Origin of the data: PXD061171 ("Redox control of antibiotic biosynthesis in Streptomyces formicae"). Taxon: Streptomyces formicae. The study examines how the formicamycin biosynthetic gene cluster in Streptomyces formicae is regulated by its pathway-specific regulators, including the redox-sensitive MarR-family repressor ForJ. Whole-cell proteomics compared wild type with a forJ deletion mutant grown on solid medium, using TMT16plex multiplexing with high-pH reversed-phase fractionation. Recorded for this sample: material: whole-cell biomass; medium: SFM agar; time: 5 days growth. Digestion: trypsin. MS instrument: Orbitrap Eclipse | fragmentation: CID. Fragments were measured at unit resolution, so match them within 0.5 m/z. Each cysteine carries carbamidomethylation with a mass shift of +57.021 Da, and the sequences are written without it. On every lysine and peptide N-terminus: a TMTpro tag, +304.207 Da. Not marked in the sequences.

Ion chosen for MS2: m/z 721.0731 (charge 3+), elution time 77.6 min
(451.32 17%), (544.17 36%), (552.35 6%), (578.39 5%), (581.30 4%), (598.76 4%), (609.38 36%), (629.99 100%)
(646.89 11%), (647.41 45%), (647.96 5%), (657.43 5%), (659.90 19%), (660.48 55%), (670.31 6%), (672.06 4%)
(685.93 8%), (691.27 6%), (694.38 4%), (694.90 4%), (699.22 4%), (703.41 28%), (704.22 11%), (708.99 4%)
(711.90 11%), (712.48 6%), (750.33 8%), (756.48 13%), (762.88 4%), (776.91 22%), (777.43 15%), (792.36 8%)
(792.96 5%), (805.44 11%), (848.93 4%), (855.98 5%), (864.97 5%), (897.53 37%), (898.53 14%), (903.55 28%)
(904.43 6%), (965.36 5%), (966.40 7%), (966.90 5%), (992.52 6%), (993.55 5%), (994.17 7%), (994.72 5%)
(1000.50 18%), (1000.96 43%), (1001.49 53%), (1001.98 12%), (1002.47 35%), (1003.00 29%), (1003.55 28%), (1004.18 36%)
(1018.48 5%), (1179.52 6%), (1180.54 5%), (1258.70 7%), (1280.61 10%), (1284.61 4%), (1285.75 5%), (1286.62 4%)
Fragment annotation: [(451.32, "y1 +K"), (552.35, "y2 +T"), (609.38, "y3 +G"), (756.48, "y4 +F"), (903.55, "y5 +F"), (1018.48, "y6 +D"), (657.43, "b3 +RPV"), (1258.70, "b9"), (629.99, "b9²⁺"), (703.41, "b10²⁺ +F"), (776.91, "b11²⁺ +F"), (805.44, "b12²⁺ +G"), (855.98, "b13²⁺ +T"), (1000.50, "y6-H2O"), (1001.49, "y6-NH3"), (904.43, "y5 M+1")]
Proposed sequence: RPVPQGGFDFFGTK, 0.99
Formula: C89[13C]14H155N21[15N]4O25
Mass error: -0.1 ppm
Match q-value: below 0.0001
Species: Streptomyces formicae
Precursor neutral mass: 2160.197 Da